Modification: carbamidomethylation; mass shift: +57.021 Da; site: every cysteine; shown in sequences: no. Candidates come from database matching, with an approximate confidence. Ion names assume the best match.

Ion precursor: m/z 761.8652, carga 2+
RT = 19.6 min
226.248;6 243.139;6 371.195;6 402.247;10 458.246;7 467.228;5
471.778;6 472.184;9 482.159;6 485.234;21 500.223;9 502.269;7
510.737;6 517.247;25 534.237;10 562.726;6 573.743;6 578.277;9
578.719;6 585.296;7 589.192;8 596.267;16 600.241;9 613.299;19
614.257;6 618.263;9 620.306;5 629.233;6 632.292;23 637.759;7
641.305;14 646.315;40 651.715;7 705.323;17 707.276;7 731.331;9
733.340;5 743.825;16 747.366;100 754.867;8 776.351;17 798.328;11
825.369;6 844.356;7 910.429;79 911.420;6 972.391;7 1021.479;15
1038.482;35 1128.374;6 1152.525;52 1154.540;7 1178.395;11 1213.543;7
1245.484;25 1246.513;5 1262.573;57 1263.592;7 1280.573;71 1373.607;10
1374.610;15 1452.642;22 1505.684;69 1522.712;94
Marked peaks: 371.20: b(3); 402.25: y(3); 467.23: b(4)-18; 485.23: b(4); 510.74: y(8)-18^2; 585.30: a(5); 596.27: b(5)-17; 613.30: b(5); 632.29: y(10)-17^2; 646.32: y(5); 705.32: y(11)^2; 747.37: y(6); 776.35: b(6); 910.43: y(7); 1038.48: y(8); 1152.53: y(9); 1262.57: y(10)-18; 1280.57: y(10); 1522.71: precursor
Candidates:
#1 LEQNQYTEDNIR	confident
Monoisotopic mass: 1521.7059 Da
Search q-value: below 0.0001
Neutral mass: 1521.716 Da

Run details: Sampled organism(s): Flavobacterium johnsoniae. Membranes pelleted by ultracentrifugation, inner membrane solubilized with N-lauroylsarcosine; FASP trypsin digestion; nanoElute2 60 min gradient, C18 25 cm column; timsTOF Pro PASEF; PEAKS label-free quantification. Proteins were proteolysed with trypsin. Measured on timsTOF Pro.